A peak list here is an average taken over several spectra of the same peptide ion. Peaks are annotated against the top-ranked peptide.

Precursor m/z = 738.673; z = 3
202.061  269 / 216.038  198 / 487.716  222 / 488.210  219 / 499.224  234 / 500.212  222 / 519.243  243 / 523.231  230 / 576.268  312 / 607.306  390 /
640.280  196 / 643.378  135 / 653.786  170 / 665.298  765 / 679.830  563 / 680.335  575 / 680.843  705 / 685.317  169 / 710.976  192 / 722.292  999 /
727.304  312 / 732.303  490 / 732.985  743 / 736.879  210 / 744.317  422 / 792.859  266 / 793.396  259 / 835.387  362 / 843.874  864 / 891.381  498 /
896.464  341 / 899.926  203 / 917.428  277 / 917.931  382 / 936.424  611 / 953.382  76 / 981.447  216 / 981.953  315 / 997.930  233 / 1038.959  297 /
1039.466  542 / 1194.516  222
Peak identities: 722.292 is y5 | 835.387 is y6 +L | 936.424 is y7 +T | 519.243 is y8++ +T | 576.268 is y9++ +N | 792.859 is y14++ | 899.926 is y16++ +LT | 981.447 is y17++ +Y | 1038.959 is y18++ +D | 744.317 is b7 | 891.381 is b8 +F | 653.786 is y11-NH3++ | 727.304 is y12-NH3++ | 487.716 is b9-H2O++ | 523.231 is b10-H2O++ | 732.985 is parent-NH3+++ | 488.210 is b9-H2O++ iso1 | 981.953 is y17++ iso1 | 1039.466 is y18++ iso1
Proposed sequence: HDYLTGGFTANTTLSHYC[+57.0215]R
Conf.: secure, 99%
Calculated monoisotopic mass: 2212.9960 Da; Explained intensity: 47%; Bonds covered: 11 of 18; Taxon: Zea mays; Order not fixed by the main ion series: L4-T5, T9-A10, S15-R19

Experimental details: Organism(s): Zea mays. Fragmented by CID.